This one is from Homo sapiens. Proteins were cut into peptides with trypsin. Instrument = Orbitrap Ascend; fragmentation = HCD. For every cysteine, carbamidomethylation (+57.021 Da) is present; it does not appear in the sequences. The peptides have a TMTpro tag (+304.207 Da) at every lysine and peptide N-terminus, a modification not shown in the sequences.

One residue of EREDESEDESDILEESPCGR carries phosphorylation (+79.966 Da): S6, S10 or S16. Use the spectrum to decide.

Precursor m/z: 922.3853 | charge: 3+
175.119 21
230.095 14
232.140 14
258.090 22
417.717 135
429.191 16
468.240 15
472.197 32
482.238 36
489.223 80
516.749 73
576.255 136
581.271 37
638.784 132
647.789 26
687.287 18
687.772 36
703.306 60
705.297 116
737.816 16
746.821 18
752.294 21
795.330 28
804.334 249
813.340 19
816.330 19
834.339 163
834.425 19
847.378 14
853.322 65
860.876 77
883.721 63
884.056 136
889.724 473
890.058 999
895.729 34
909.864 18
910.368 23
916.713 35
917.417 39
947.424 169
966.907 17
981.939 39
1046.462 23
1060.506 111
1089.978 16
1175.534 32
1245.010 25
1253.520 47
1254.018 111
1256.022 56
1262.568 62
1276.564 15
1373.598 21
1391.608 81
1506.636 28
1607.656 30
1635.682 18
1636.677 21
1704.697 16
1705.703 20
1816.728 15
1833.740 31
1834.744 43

There is a fit between b8(2+) at 687.772, y11 at 1262.568 and y12 at 1391.608 and S6, and none between b8(2+) at 687.772, y11 at 1262.568 and y12 at 1391.608 and S10. y5 at 576.255, y7 at 834.339 and y8 at 947.424: consistent with S6, not with S16. The modification resides on S6; written in full, EREDES(ph)EDESDILEESPCGR.

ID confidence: very strong
Peaks accounted for: 175.119 = y1; 230.095 = PC-CO internal; 232.140 = y2; 258.090 = PC internal; 417.717 = b4(2+); 472.197 = y4-NH3; 482.238 = b5(2+); 489.223 = y4; 516.749 = b6-H3PO4(2+); 576.255 = y5; 581.271 = b7-H3PO4(2+); 638.784 = b8-H3PO4(2+); 687.287 = y6-H2O; 687.772 = b8(2+); 703.306 = b9-H3PO4(2+); 705.297 = y6; 746.821 = b10-H3PO4(2+); 752.294 = b9(2+); 804.334 = b11-H3PO4(2+); 816.330 = y7-H2O; 834.339 = y7; 834.425 = b4; 853.322 = b11(2+); 860.876 = b12-H3PO4(2+); 889.724 = precursor-H3PO4(3+); 890.058 = precursor-H3PO4(3+) isotope; 909.864 = b12(2+); 910.368 = b12(2+) isotope; 916.713 = precursor-NH3(3+); 917.417 = b13-H3PO4(2+); 947.424 = y8; 981.939 = b14-H3PO4(2+); 1046.462 = b15-H3PO4(2+); 1060.506 = y9; 1089.978 = b16-H3PO4(2+); 1175.534 = y10; 1262.568 = y11; 1276.564 = b8-H3PO4; 1373.598 = y12-H2O; 1391.608 = y12; 1506.636 = y13; 1607.656 = b11-H3PO4; 1635.682 = y14; 1636.677 = y14 isotope; 1704.697 = y15-H3PO4; 1705.703 = y15-H3PO4 isotope; 1833.740 = y16-H3PO4; 1834.744 = y16-H3PO4 isotope